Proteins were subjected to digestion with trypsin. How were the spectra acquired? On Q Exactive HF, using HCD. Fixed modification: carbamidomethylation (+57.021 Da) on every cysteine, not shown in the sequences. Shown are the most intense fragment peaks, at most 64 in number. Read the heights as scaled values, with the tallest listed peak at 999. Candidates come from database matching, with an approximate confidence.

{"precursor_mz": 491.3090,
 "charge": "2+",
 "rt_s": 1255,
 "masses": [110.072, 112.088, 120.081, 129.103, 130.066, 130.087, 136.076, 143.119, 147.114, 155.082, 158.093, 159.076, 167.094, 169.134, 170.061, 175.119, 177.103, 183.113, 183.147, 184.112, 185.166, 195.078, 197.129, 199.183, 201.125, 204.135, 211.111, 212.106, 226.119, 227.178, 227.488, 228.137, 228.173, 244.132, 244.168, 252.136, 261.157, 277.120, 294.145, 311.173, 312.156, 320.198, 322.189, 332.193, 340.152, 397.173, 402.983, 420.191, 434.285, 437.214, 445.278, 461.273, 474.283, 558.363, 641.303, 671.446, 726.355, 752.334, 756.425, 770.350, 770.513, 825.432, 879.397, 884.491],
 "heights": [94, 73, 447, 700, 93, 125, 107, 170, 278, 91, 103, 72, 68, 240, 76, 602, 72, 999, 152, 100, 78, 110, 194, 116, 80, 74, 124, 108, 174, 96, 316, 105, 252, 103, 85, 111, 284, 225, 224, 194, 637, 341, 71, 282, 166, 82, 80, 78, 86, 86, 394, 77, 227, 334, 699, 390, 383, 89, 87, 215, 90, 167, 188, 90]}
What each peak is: y1 at 147.114, y2 at 261.157, y3 at 332.193, y4 at 445.278, y5 at 558.363, y6 at 671.446, y7 at 770.513, y8 2+ at 434.285, b2 at 212.106, b3 at 311.173, y1-H2O at 129.103, y1-NH3 at 130.087, y2-NH3 at 244.132, b2-NH3 at 195.078, b3-NH3 at 294.145
Candidate: NPVLLIANK
Probability: 99%
Modifications: none
Precursor mass error: +1.6 ppm
Explained intensity: 28%
Backbone bonds with an ion: 8 of 8
Measured neutral mass: 980.603 Da